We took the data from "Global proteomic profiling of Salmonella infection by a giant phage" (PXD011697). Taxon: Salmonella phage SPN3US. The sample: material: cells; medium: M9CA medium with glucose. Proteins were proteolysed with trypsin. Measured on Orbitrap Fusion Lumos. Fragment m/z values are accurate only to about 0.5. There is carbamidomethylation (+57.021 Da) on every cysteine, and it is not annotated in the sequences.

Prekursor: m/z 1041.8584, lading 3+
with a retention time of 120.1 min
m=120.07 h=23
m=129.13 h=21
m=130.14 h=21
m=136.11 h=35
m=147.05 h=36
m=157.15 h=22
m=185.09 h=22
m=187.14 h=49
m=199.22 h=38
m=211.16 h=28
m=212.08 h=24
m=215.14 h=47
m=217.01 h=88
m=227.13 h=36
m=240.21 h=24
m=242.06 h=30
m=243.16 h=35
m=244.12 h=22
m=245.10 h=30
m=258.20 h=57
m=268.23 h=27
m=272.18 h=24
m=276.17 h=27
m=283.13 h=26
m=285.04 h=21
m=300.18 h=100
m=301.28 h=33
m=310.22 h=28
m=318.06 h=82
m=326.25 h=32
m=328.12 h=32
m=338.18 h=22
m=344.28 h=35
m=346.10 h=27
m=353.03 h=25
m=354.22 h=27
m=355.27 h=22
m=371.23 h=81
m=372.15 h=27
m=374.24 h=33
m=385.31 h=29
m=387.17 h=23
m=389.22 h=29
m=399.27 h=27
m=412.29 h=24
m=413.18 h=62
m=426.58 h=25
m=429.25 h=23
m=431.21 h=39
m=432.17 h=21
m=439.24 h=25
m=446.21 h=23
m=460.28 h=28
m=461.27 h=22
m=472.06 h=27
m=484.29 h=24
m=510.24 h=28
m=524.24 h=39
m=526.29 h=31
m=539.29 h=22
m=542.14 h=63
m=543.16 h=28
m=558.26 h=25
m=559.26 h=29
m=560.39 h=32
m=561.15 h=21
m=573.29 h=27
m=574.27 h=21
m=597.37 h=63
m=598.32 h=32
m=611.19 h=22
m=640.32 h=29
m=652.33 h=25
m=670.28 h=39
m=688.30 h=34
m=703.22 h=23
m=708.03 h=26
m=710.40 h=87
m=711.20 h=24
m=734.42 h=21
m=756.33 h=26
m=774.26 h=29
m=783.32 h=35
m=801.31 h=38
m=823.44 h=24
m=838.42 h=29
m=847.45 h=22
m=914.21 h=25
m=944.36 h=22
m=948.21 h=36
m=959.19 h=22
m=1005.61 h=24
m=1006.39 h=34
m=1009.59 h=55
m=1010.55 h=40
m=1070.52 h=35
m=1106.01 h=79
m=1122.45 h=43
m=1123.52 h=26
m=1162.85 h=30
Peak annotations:
  147.05 y1
  276.17 y2
  389.22 y3
  460.28 y4
  597.37 y5
  710.40 y6
  823.44 y7
  412.29 y7^2
  1009.59 y9
  1122.45 y10
  948.21 y17^2
  1005.61 y18^2
  1070.52 y19^2
  1106.01 y20^2
  217.01 b2
  318.06 b3
  431.21 b4
  688.30 b6
  801.31 b7
  413.18 b4-H2O
  542.14 b5-H2O
  783.32 b7-H2O
  543.16 b5-H2O isotope
  598.32 y5 isotope
  1010.55 y9 isotope
  1123.52 y10 isotope
Call: SETIEQLIAEDETLDANELGEILHAIEK, almost certain, 99%
Modified residues: none; Molecular formula: C134H219N33O52; Calculated monoisotopic mass: 3122.5507 Da; Error: +0.9 ppm; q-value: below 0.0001; Precursor neutral mass: 3122.553 Da